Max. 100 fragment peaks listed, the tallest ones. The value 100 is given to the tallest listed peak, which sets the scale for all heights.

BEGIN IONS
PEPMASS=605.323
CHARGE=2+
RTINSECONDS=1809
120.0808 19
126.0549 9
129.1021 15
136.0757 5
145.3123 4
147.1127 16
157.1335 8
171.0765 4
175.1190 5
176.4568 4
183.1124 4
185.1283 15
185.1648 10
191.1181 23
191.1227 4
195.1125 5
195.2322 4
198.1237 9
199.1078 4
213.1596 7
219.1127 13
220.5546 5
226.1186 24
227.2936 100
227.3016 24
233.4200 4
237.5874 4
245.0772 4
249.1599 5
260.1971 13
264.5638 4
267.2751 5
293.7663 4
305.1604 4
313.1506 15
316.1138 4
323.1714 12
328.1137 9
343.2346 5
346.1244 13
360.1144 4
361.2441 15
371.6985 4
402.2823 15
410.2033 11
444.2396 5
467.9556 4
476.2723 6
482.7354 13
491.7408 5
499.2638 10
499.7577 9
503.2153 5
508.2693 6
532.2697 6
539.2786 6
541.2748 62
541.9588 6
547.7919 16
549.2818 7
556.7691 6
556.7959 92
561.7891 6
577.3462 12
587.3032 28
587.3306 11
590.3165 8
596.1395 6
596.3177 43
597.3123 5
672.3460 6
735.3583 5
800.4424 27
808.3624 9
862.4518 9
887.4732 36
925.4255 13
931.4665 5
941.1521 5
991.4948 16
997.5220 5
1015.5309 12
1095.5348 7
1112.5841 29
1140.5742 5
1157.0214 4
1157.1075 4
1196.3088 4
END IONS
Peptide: PPQSPWDRVK - 0.99
Mods: none
Elemental formula: C55H84N16O15
Monoisotopic mass: 1208.6302 Da
Explained intensity: 38%
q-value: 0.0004
Protein match: Apolipoprotein A-I (APOA1, P02647)
Protein's organism: Homo sapiens
Precursor neutral mass: 1208.631 Da
Labelled peaks: 129.1021 y1-H2O, 147.1127 y1, 195.1125 b2, 305.1604 b3-H2O, 313.1506 int PQS, 323.1714 b3, 402.2823 y3, 410.2033 b4, 444.2396 y7++, 482.7354 b8++, 499.2638 y8-H2O++, 499.7577 y8-NH3++, 508.2693 y8++, 532.2697 b9++, 547.7919 y9-H2O++, 556.7959 y9++, 596.3177 precursor-H2O++, 800.4424 y6, 808.3624 b7, 887.4732 y7, 997.5220 y8-H2O, 1015.5309 y8, 1112.5841 y9

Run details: Origin (species): Homo sapiens. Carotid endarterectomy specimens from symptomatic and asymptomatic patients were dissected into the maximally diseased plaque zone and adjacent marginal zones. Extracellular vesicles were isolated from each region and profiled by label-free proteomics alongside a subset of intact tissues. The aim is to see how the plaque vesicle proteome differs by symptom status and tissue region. Peptides were generated by digestion with trypsin. Recorded with HCD fragmentation (instrument: Orbitrap Exploris 480).